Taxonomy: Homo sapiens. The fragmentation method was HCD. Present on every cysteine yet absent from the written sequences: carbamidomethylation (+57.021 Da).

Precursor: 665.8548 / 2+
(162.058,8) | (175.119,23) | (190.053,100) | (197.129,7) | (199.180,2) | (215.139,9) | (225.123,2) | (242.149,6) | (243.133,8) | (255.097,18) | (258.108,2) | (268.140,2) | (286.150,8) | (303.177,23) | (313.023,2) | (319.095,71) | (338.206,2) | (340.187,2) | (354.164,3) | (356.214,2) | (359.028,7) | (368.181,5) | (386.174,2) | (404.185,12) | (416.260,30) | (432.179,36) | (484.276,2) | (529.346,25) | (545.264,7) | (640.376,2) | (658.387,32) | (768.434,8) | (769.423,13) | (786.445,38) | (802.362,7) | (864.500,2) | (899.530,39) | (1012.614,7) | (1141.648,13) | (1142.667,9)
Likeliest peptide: (+42.01)-M(+15.99)ELLQELLQR [near certain, 99%]
Molecular formula: C57H99N15O19S
Error: -0.9 ppm
Matched intensity: 93%
Organism: Homo sapiens
Observed mass: 1329.695 Da
Residues whose order the peaks leave open: none
Matched peaks: 162.058 [a1]; 175.119 [y1]; 190.053 [b1]; 215.139 [EL-CO internal]; 225.123 [EL-H2O internal]; 242.149 [LQ internal]; 243.133 [EL internal]; 255.097 [b2-CH4SO]; 258.108 [QE internal]; 286.150 [y2-NH3]; 303.177 [y2]; 319.095 [b2]; 368.181 [b3-CH4SO]; 404.185 [a3]; 416.260 [y3]; 432.179 [b3]; 484.276 [ELLQ internal]; 529.346 [y4]; 545.264 [b4]; 640.376 [y5-H2O]; 658.387 [y5]; 768.434 [y6-H2O]; 769.423 [y6-NH3]; 786.445 [y6]; 802.362 [b6]; 899.530 [y7]; 1012.614 [y8]; 1141.648 [y9]